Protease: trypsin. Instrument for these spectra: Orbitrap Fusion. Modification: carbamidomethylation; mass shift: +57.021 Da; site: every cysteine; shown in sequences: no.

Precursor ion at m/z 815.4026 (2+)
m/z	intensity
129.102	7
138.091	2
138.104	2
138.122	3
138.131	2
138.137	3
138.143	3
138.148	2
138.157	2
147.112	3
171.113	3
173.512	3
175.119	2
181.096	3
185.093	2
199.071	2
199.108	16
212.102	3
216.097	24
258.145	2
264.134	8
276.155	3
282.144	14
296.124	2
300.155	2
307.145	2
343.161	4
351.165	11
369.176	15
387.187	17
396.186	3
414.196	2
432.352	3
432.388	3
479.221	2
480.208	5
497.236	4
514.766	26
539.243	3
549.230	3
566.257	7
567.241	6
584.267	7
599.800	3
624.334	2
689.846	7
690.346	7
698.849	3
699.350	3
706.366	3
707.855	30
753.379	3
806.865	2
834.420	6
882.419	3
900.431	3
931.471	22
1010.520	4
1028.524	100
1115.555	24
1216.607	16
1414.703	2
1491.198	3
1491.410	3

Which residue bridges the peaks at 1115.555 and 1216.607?
Delta = 101.052; match: threonine (T) (residue mass 101.048).

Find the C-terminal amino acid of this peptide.
Lysine, symbol K.

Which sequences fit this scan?
TNPTTSPPGASTIEEK [0.99]

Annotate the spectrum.
y10	1028.52
y14^2	707.86
y10^2	514.77
y11	1115.56
b2	216.10
y9	931.47
y3-H2O	387.19
internal-PT	199.11
y12	1216.61
internal-SPP	282.14
internal-SPP-H2O	264.13
y1-H2O	129.10
b6-H2O	584.27
y8	834.42
y10-H2O	1010.52
b5-H2O	497.24
internal-PT-H2O	181.10
y14-H2O^2 13C	699.35
y2	276.16
b4-H2O	396.19
y14-H2O^2	698.85
y12-H2O^2	599.80
y1	147.11
internal-PT-CO	171.11
y6	706.37
internal-NP	212.10
y14	1414.70
b4	414.20
b2-NH3	199.07
internal-PTT	300.16
b3-NH3	296.12
y2-H2O	258.15
internal-SP	185.09